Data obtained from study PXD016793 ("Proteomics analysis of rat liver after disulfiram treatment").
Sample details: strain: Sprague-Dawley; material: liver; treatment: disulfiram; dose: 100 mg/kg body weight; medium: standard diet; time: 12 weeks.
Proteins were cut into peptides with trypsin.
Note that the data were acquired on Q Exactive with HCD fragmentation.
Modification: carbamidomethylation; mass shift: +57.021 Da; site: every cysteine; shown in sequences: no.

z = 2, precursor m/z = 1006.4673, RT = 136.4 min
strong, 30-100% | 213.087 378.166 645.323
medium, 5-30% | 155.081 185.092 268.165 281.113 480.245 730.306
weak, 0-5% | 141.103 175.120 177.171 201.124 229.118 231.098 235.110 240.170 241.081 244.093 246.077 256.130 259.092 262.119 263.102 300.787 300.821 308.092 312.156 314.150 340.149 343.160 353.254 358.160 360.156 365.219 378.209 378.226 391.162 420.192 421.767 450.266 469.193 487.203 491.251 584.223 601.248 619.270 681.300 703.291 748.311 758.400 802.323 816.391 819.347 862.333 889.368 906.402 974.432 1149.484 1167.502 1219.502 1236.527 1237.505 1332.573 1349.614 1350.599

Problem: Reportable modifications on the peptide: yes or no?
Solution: No, there is none to report.

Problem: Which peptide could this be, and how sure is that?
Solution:
#1 EEVENFASNFSLPGLPDF | firm

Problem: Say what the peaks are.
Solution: {"internal PG": 155.081, "internal PD-CO": 185.092, "internal SL": 201.124, "internal PD": 213.087, "internal EV": 229.118, "a2": 231.098, "b2-H2O": 241.081, "internal EN": 244.093, "b2": 259.092, "internal NF": 262.119, "y2-H2O": 263.102, "internal LPG": 268.165, "y2": 281.113, "b3-H2O": 340.149, "internal VEN": 343.160, "b3": 358.160, "y3-H2O": 360.156, "internal PGLP": 365.219, "y3": 378.166, "internal ENF": 391.162, "b4-H2O": 469.193, "internal PGLPD": 480.245, "b4": 487.203, "y4": 491.251, "b5-NH3": 584.223, "b5": 601.248, "y6": 645.323, "b6-H2O": 730.306, "b6": 748.311, "y7": 758.400, "b7-NH3": 802.323, "b7": 819.347, "b8-NH3": 889.368, "b10-H2O": 1149.484, "b10": 1167.502, "b11-H2O": 1236.527, "b11-NH3": 1237.505, "b12-H2O": 1349.614, "b12-NH3": 1350.599}

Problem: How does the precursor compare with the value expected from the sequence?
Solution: The calculated m/z equals 1006.4678; accordingly, the error equals -0.5 ppm.

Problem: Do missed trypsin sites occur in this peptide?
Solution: Zero.

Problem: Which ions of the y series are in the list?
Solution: y2, y3, y4, y6 and y7.